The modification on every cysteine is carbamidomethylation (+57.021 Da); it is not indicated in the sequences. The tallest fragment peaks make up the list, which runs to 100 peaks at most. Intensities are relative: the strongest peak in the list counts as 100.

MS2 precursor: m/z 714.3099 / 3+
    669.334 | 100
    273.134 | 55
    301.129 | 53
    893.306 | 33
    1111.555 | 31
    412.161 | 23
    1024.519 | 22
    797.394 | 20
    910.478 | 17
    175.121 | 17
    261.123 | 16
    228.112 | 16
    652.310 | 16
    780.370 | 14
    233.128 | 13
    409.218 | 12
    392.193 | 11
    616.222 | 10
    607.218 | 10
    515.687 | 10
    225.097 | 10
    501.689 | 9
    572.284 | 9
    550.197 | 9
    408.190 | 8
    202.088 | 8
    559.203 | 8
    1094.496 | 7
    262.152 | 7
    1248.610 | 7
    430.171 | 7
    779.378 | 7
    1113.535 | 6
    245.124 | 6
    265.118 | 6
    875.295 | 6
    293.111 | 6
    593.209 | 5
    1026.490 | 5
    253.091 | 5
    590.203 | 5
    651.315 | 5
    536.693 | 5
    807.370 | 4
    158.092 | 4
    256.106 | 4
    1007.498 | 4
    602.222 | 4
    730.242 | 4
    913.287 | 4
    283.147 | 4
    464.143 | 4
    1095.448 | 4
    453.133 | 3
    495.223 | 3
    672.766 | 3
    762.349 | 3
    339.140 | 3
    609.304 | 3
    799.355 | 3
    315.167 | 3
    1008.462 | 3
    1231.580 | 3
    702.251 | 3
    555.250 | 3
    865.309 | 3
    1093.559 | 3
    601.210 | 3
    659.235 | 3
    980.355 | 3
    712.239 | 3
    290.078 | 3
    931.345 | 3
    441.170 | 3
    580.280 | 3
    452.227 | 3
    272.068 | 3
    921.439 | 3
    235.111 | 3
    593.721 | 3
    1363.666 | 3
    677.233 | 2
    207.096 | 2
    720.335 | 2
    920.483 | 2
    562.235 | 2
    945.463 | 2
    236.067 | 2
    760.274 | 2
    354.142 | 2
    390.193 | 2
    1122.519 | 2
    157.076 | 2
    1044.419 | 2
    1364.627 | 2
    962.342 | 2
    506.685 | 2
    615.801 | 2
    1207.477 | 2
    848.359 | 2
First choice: HYECSTDHSNLQPYFSR [near certain]
PTMs: only the fixed ones
Formula: C92H129N27O31S
Calculated monoisotopic mass: 2139.9069 Da
Precursor mass error: +0.5 ppm
Matched intensity: 79%
Backbone bonds with an ion: 14 of 16
Precursor neutral mass: 2139.908 Da
Residues whose order the peaks leave open: H1-Y2, T6-D7
Interpreted peaks: y1-NH3 at 158.092 | y1 at 175.121 | internal-HS at 225.097 | internal-PY-CO at 233.128 | y2-NH3 at 245.124 | internal-DH at 253.091 | internal-PY at 261.123 | y2 at 262.152 | internal-YE-CO at 265.118 | internal-EC-H2O at 272.068 | a2 at 273.134 | internal-EC at 290.078 | internal-YE at 293.111 | b2 at 301.129 | internal-SNL at 315.167 | internal-HSN at 339.140 | internal-TDH at 354.142 | y6-H2O²⁺ at 390.193 | y3-NH3 at 392.193 | internal-PYF at 408.190 | y3 at 409.218 | b3-H2O at 412.161 | b3 at 430.171 | internal-STDH at 441.170 | internal-HSNL at 452.227 | internal-CSTD at 464.143 | internal-PYFS at 495.223 | b8-H2O²⁺ at 506.685 | b8²⁺ at 515.687 | b9-H2O²⁺ at 550.197 | y4-NH3 at 555.250 | b9²⁺ at 559.203 | y4 at 572.284 | b4 at 590.203 | b10-H2O²⁺ at 607.218 | y10-H2O²⁺ at 615.801 | b10²⁺ at 616.222 | y5-NH3 at 652.310 | y5 at 669.334 | b11²⁺ at 672.766 | b5 at 677.233 | b6-H2O at 760.274 | y6-H2O at 779.378 | y6-NH3 at 780.370 | y6 at 797.394 | a7 at 865.309 | b7-H2O at 875.295 | b7 at 893.306 | y7 at 910.478 | y8-NH3 at 1007.498 | y8 at 1024.519 | y9 at 1111.555 | y10-NH3 at 1231.580 | y10 at 1248.610

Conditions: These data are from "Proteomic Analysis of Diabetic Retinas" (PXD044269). The sample was taken from Mus musculus. Experimental condition: strain: C57BL/6J; material: retina; extract: global proteome (no glycan enrichment). Proteins were proteolysed with trypsin. MS instrument: LTQ Orbitrap Velos.